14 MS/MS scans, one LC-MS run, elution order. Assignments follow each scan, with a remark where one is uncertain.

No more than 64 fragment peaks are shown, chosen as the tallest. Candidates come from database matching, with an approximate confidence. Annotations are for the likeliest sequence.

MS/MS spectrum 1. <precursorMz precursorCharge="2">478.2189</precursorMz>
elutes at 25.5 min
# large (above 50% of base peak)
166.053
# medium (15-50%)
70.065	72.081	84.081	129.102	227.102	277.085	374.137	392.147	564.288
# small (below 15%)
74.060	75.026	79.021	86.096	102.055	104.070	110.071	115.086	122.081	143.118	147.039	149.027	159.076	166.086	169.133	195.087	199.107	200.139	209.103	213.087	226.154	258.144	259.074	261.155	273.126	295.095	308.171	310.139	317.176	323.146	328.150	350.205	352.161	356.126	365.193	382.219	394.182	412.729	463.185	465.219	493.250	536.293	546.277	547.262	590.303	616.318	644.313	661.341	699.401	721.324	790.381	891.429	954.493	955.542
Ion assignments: 70.065 = imm(P), 72.081 = imm(V), 102.055 = imm(E), 110.071 = imm(H), 143.118 = a2, 166.053 = y1, 195.087 = int(HG), 199.107 = int(PE-CO), 209.103 = int(AH), 227.102 = int(PE), 277.085 = y2-H2O, 295.095 = y2, 308.171 = b3, 323.146 = int(HGQ), 328.150 = y3-CH4SO, 365.193 = b4, 374.137 = y3-H2O, 392.147 = y3, 394.182 = int(AHGQ), 463.185 = y4, 493.250 = b5, 536.293 = a6, 546.277 = b6-H2O, 547.262 = b6-NH3, 564.288 = b6, 644.313 = b7-NH3, 661.341 = b7, 721.324 = y7-CH4SO, 790.381 = b8
Proposed sequence: VAHGQAPEM[Oxidation]
Reliability: 0.99
Calculated monoisotopic mass: 954.4229 Da
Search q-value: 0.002

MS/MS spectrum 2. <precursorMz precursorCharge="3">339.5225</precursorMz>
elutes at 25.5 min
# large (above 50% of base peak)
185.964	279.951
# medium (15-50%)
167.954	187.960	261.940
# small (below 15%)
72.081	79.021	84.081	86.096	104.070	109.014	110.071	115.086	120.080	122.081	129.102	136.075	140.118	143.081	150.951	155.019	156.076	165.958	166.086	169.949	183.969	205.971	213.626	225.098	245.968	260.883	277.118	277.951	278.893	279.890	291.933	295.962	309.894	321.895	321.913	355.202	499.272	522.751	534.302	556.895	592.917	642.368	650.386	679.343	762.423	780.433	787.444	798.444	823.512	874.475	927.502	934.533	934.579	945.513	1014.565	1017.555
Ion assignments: 72.081 = imm(V), 84.081 = imm(K-NH3), 110.071 = imm(H), 115.086 = a2, 120.080 = imm(F), 143.081 = b2, 166.086 = y1, 277.118 = y2-H2O, 650.386 = y5, 787.444 = y6, 874.475 = y7, 927.502 = y8-H2O, 945.513 = y8
Proposed sequence: AASHKVKEF
Reliability: 0.90
Calculated monoisotopic mass: 1015.5451 Da
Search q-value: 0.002

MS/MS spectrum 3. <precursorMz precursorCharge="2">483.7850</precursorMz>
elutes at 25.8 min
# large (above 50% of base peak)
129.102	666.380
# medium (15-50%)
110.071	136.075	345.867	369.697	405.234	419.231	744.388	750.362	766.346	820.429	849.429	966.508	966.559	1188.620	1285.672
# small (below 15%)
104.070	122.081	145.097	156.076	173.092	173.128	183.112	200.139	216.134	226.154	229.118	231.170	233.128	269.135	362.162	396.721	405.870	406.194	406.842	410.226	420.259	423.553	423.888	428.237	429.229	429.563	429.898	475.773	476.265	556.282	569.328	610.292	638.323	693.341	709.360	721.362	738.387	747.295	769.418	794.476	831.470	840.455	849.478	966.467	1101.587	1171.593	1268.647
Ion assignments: 145.097 = a2, 173.092 = b2, 229.118 = y2-H2O, 569.328 = y5, 666.380 = y6, 794.476 = y7, 831.470 = b8-H2O, 849.478 = b8, 966.559 = parent
Proposed sequence: TAKPPPKEV
Reliability: 0.90
Calculated monoisotopic mass: 965.5546 Da
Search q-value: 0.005

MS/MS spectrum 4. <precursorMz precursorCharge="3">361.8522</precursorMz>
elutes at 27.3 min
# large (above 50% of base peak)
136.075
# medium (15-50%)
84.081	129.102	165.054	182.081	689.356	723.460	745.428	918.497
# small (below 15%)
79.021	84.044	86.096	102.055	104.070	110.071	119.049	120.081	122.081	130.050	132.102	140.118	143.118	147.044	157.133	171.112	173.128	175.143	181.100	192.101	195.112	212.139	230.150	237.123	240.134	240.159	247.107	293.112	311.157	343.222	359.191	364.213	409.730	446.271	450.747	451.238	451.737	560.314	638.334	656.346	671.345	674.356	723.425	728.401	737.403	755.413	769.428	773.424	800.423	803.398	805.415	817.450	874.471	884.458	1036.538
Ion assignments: 84.044 = imm(E-H2O), 84.081 = imm(K-NH3), 102.055 = imm(E), 136.075 = imm(Y), 182.081 = y1, 293.112 = y2-H2O, 451.737 = b8++, 656.346 = b6-H2O, 674.356 = b6, 745.428 = a7, 755.413 = b7-H2O, 773.424 = b7, 884.458 = b8-H2O
Proposed sequence: KSRNSTVEY
Reliability: 0.90
Calculated monoisotopic mass: 1082.5356 Da
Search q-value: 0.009

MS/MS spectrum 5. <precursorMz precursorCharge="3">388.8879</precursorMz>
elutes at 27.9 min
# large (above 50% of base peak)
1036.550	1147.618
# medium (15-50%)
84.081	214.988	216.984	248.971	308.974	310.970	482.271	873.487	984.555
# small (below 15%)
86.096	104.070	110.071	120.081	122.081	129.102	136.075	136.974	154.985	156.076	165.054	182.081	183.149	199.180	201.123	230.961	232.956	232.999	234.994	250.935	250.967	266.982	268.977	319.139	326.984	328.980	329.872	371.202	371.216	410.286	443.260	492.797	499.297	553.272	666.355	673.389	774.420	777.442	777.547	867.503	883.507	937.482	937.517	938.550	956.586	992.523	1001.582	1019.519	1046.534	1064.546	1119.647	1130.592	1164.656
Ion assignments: 84.081 = imm(K-NH3), 86.096 = imm(L/I), 136.075 = imm(Y), 182.081 = y1, 371.202 = int(VRD), 482.271 = b4-NH3, 499.297 = b4, 553.272 = y4, 666.355 = y5, 937.482 = y7, 1019.519 = y8-NH3, 1036.550 = y8
Proposed sequence: KVRDINRTY
Reliability: 0.99
Calculated monoisotopic mass: 1163.6411 Da
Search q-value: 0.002

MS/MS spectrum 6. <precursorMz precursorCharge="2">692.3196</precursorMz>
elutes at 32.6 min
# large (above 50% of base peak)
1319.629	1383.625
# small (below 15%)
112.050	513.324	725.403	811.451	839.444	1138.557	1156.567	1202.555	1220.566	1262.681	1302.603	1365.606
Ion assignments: 513.324 = b4, 725.403 = b6, 811.451 = a7, 839.444 = b7, 1138.557 = b10-CH4SO, 1202.555 = b10, 1383.625 = parent
Proposed sequence: RSIRPDNM[Oxidation]SEY
Reliability: 0.90
Calculated monoisotopic mass: 1382.6249 Da
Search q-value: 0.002

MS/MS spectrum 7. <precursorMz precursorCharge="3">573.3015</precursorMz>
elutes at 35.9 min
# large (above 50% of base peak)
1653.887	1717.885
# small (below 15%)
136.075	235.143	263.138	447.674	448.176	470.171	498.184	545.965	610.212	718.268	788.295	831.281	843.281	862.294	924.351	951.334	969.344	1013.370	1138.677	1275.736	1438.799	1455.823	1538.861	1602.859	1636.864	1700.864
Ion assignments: 136.075 = imm(Y), 1138.677 = y10-NH3, 1275.736 = y11-NH3, 1438.799 = y12-NH3, 1455.823 = y12, 1538.861 = y13-CH4SO, 1602.859 = y13, 1717.885 = parent
Proposed sequence: DM[Oxidation]YHSRALQVVRAR
Reliability: 0.60

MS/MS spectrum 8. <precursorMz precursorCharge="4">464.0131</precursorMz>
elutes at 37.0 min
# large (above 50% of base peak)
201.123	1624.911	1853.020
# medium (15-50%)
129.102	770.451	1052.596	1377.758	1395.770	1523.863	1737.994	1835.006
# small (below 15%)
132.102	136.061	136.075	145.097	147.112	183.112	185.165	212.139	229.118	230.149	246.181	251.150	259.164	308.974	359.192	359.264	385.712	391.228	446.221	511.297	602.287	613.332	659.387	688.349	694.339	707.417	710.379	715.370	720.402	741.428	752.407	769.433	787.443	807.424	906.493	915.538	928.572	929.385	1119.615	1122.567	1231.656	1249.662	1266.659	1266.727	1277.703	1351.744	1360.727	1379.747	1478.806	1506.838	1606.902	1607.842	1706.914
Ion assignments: 129.102 = y1-H2O, 136.075 = imm(Y), 147.112 = y1, 201.123 = a2, 212.139 = int(TK-H2O), 229.118 = b2, 230.149 = int(TK), 246.181 = y2, 251.150 = int(LH), 359.192 = int(TKE), 359.264 = y3, 385.712 = y6-NH3++, 659.387 = y5, 688.349 = b6, 787.443 = y6, 915.538 = y7, 1052.596 = y8, 1266.727 = y10, 1377.758 = y11-H2O, 1395.770 = y11, 1506.838 = y12-NH3, 1523.863 = y12, 1606.902 = y13-H2O, 1607.842 = b13, 1624.911 = y13, 1706.914 = b14, 1737.994 = y14, 1853.020 = parent
Proposed sequence: DLTKETLHKQYHLVK
Reliability: 0.99
Calculated monoisotopic mass: 1852.0207 Da
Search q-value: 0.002

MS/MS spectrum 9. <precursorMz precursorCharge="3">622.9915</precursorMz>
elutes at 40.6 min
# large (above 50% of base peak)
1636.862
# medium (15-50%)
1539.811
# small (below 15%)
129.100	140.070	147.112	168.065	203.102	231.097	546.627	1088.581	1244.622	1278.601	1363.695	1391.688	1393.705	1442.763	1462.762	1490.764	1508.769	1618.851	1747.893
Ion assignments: 129.100 = y1-H2O, 147.112 = y1, 203.102 = a2, 231.097 = b2, 1442.763 = y11, 1539.811 = y12, 1618.851 = y13-H2O, 1636.862 = y13, 1747.893 = y14-H2O
Proposed sequence: TEPPYSQKRYEEIVK
Reliability: 0.90
Calculated monoisotopic mass: 1865.9523 Da
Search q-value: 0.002

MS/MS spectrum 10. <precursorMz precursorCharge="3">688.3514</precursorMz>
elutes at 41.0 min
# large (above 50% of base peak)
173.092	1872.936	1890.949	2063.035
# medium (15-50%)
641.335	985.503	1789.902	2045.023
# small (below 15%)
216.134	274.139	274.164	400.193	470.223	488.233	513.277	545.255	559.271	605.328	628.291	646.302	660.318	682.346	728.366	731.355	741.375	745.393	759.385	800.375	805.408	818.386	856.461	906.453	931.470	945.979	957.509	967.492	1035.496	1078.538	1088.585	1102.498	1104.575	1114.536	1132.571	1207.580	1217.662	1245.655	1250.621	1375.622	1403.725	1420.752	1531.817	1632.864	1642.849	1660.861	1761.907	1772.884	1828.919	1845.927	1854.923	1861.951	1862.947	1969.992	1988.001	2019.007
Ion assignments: 173.092 = y2, 216.134 = int(SK), 274.139 = y3, 400.193 = b3, 488.233 = int(KEET), 513.277 = b4, 641.335 = b5, 660.318 = y6, 682.346 = parent-H2O+++, 728.366 = b6, 731.355 = y7, 800.375 = y8-H2O, 818.386 = y8, 856.461 = b7, 931.470 = y9, 945.979 = b16++, 957.509 = a8, 967.492 = b8-H2O, 985.503 = b8, 1078.538 = y10, 1104.575 = a9, 1132.571 = b9, 1207.580 = y11, 1217.662 = a10, 1245.655 = b10, 1403.725 = b12, 1531.817 = b13, 1632.864 = a14, 1642.849 = b14-H2O, 1660.861 = b14, 1761.907 = a15, 1772.884 = b15-NH3, 1789.902 = b15, 1862.947 = a16, 1872.936 = b16-H2O, 1890.949 = b16, 1969.992 = b17-H2O, 1988.001 = b17, 2063.035 = parent
Proposed sequence: NRELQSKEFLSAKEETPG
Reliability: 0.99
Calculated monoisotopic mass: 2062.0331 Da
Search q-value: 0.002

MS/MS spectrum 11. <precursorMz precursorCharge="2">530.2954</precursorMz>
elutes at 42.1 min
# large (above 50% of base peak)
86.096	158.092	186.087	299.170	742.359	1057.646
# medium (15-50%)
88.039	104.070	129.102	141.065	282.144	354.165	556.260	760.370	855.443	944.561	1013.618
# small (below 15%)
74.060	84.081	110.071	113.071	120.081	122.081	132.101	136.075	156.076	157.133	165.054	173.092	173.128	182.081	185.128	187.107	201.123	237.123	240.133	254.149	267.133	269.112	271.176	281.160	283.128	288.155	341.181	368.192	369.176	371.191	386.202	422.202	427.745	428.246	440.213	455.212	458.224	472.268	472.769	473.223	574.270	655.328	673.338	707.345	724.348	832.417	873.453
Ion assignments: 84.081 = imm(K-NH3), 86.096 = imm(L/I), 110.071 = imm(H), 136.075 = imm(Y), 156.076 = y1, 271.176 = b5++, 428.246 = b4, 832.417 = y7
Proposed sequence: KVAELYSIH
Reliability: 0.90
Calculated monoisotopic mass: 1058.5760 Da
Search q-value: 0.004

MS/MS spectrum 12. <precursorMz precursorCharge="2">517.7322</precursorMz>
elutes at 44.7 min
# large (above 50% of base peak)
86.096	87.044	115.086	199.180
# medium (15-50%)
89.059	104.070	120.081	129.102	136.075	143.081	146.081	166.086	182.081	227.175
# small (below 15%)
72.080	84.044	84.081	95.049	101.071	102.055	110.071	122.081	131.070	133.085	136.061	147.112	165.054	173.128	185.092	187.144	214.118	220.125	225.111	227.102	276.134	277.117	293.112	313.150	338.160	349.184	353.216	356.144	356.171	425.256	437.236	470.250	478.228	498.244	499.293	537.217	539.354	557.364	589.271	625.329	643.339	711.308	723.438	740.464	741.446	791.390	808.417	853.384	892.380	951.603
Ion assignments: 84.044 = imm(E-H2O), 102.055 = imm(E), 110.071 = imm(H), 115.086 = a2, 120.081 = imm(F), 136.075 = imm(Y), 143.081 = b2, 182.081 = y1, 214.118 = b3, 293.112 = y2-H2O, 356.144 = int(PEE), 356.171 = int(AFH), 470.250 = a5, 498.244 = b5, 537.217 = y4, 853.384 = b8, 892.380 = y7
Proposed sequence: AAAFHPEEY
Reliability: 0.95
Calculated monoisotopic mass: 1033.4505 Da
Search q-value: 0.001

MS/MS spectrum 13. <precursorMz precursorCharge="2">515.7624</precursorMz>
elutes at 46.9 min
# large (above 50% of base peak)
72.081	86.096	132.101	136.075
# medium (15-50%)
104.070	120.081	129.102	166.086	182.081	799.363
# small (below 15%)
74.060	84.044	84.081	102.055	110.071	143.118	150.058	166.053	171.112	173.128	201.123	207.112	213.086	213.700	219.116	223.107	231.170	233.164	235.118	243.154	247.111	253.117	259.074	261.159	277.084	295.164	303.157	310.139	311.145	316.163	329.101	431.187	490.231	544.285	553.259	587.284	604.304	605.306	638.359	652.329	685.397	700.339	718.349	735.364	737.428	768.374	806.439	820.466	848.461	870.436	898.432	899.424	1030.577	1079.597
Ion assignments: 84.044 = imm(Q-NH3), 84.081 = imm(K-NH3), 86.096 = imm(L/I), 120.081 = imm(F), 132.101 = y1, 136.075 = imm(Y), 295.164 = y2, 316.163 = b6-H2O++, 544.285 = b5-H2O, 718.349 = b7-H2O, 899.424 = b8
Proposed sequence: KAFSQSSYL
Reliability: 0.75

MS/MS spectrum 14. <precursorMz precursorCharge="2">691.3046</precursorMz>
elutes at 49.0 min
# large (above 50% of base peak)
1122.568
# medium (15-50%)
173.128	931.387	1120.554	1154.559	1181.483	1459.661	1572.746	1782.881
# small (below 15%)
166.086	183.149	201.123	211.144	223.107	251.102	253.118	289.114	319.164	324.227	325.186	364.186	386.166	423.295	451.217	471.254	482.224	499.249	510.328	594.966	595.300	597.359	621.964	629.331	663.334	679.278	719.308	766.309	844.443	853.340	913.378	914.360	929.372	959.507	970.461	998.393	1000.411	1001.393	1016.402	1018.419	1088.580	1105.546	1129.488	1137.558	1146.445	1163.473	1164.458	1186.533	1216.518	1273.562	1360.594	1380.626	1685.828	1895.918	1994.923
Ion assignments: 166.086 = y1, 173.128 = a2, 201.123 = b2, 253.118 = y2, 364.186 = b3, 451.217 = b4, 679.278 = int(PDHTNN), 719.308 = y6, 913.378 = y8-H2O, 914.360 = y8-NH3, 931.387 = y8, 1000.411 = y9-H2O, 1001.393 = y9-NH3, 1018.419 = y9, 1129.488 = b10, 1163.473 = y10-H2O, 1164.458 = y10-NH3, 1181.483 = y10, 1216.518 = b11
Proposed sequence: SIYSPDHTNNSF
Reliability: 0.99
Calculated monoisotopic mass: 1380.5946 Da
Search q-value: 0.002

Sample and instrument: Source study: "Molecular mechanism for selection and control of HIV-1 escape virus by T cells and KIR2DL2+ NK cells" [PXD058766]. Species listed for the study: Homo sapiens and Human immunodeficiency virus 1. Sample conditions: strain: CD4.221-C*12:02; material: B lymphoblastoid cells; treatment: HIV-1 NL4-3 infection; genotype: virus wild type; time: 3 days post infection; extract: HLA class I peptides (W6/32 immunoprecipitation); fraction: even fraction pool. The peptides under study were measured in the absence of a protease digestion step. Spectra were acquired on Q Exactive HF.